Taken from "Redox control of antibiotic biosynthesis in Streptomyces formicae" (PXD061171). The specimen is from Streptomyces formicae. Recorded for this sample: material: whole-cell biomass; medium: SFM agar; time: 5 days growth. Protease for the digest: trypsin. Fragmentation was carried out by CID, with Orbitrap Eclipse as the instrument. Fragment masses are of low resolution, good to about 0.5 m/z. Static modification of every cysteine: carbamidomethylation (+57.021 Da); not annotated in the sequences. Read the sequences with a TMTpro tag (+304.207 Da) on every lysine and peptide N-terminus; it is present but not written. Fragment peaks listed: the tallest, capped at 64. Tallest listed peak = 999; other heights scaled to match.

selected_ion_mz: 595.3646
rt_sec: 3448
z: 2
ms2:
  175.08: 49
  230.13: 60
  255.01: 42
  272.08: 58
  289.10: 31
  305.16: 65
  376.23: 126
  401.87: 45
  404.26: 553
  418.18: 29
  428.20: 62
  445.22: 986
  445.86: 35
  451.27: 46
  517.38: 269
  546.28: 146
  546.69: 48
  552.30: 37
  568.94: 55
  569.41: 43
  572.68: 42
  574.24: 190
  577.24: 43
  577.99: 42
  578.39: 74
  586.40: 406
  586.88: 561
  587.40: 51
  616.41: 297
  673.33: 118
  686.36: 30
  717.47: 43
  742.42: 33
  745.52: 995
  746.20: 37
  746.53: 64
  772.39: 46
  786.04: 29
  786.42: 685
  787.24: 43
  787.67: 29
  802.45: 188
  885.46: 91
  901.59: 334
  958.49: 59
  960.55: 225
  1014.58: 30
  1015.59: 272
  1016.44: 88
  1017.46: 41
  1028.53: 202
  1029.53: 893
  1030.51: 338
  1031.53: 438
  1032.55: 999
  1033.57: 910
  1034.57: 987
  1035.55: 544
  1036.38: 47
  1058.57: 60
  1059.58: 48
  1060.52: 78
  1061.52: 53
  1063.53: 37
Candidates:
- VLVEGVNR (confidence 99%)
Modifications: only the fixed ones | Formula: C46[13C]7H93N13[15N]2O15 | Calculated monoisotopic mass: 1188.7151 Da | Intensity explained: 43% | Bonds covered: 7 of 7 | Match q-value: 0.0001 | Protein match: Large ribosomal subunit protein uL24 (rplX, A0A291QEB9) | Order not shown by the fragments: none
Assignments:
y1 175.08
y2-NH3 272.08
y2 289.10
a1 376.23
b1 404.26
y4-NH3 428.20
y4 445.22
b2 517.38
y5 574.24
p-H2O^2 586.40
b3 616.41
y6 673.33
a4 717.47
b4 745.52
y7 786.42
y7 13C 787.24
b5 802.45
b6 901.59
b7 1015.59
b7 13C 1016.44